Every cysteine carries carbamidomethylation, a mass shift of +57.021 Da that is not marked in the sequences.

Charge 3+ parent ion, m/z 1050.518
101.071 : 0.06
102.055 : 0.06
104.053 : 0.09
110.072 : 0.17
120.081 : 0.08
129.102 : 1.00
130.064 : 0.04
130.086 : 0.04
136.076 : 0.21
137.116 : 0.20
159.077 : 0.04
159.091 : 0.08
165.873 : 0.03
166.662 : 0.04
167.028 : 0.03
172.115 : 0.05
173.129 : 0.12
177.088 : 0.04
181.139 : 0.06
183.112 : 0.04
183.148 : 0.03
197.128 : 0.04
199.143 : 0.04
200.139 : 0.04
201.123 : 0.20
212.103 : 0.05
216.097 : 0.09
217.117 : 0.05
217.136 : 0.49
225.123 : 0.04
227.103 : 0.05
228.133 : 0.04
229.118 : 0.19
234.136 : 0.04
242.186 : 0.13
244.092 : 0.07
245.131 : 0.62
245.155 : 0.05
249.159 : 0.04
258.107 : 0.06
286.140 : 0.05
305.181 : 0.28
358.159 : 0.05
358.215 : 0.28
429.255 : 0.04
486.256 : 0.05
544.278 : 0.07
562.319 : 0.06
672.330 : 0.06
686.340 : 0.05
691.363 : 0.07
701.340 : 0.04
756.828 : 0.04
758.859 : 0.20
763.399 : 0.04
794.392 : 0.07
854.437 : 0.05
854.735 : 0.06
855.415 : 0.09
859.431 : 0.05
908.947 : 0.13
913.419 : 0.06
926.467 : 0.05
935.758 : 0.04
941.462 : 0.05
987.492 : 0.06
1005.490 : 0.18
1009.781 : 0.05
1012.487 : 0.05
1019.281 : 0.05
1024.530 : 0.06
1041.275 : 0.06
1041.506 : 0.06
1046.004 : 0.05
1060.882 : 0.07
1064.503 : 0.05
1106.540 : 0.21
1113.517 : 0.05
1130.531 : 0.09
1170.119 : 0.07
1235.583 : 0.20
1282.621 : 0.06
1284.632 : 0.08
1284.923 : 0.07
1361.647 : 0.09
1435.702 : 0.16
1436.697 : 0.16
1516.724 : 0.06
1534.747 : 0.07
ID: MLLADQGQSWKEEVVTVETWQEGSLKAS
Certainty: secure, 99%
Runners-up: none
Monoisotopic mass: 3148.5387 Da
Matched intensity: 53%
Backbone bonds with an ion: 16 of 27
Protein: Glutathione S-transferase P (GSTP1, P09211)
Interpreted peaks: 101.071 -> immonium Q, 102.055 -> immonium E, 104.053 -> immonium M, 159.077 -> y2-H2O, 159.091 -> immonium W, 177.088 -> y2, 199.143 -> VV internal, 200.139 -> KA internal, 201.123 -> y4-NH3++, 216.097 -> QS internal, 217.136 -> a2, 229.118 -> EV internal, 242.186 -> LK internal, 244.092 -> DQ internal, 245.131 -> b2, 258.107 -> QE internal, 305.181 -> y3, 358.159 -> EEV internal, 358.215 -> b3, 429.255 -> b4, 486.256 -> KEEV internal, 544.278 -> b5, 562.319 -> y6, 672.330 -> b6, 691.363 -> y7, 758.859 -> b13++, 987.492 -> y9-H2O, 1005.490 -> y9, 1064.503 -> b19-NH3++, 1106.540 -> y10, 1113.517 -> b10-NH3, 1130.531 -> b10, 1235.583 -> y11, 1435.702 -> y13, 1436.697 -> y13 M+1, 1516.724 -> b13, 1534.747 -> y14

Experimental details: Organism(s): Homo sapiens. Experimental condition: material: cell lysate; method: SILAC, Q Exactive; silac pair: MCF-10A vs MCF-7. Acquired with HCD fragmentation.